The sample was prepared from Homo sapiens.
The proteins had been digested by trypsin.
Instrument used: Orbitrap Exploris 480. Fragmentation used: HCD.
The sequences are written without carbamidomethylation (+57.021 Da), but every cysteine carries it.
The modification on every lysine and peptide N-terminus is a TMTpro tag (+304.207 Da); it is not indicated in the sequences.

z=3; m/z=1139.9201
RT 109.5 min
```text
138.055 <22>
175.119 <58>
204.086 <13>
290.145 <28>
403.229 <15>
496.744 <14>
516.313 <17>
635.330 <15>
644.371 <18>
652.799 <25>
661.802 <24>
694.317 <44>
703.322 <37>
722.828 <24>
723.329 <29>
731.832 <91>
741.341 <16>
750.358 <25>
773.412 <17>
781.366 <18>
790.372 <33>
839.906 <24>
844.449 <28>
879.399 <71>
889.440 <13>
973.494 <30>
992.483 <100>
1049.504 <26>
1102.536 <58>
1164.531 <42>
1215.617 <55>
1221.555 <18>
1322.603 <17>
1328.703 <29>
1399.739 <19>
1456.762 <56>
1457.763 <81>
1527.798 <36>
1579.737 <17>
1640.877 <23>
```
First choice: SQDDEIGDGTTGVVVLAGALLEEAEQLLDR
Estimated confidence: secure
Modifications: only the fixed ones
Monoisotopic mass: 3416.7483 Da
Mass error: -2.9 ppm
Share of listed intensity explained: 68%
Source protein: T-complex protein 1 subunit epsilon (CCT5, P48643)
Residues: 97-126
Ion assignments: 175.119 y1, 290.145 y2, 403.229 y3, 516.313 y4, 644.371 y5, 773.412 y6, 844.449 y7, 973.494 y8, 1102.536 y9, 1215.617 y10, 1328.703 y11, 1399.739 y12, 1456.762 y13, 1527.798 y14, 1640.877 y15, 635.330 b3, 750.358 b4, 879.399 b5, 992.483 b6, 1049.504 b7, 1164.531 b8, 1221.555 b9, 1322.603 b10, 1579.737 b13, 1457.763 y13 M+1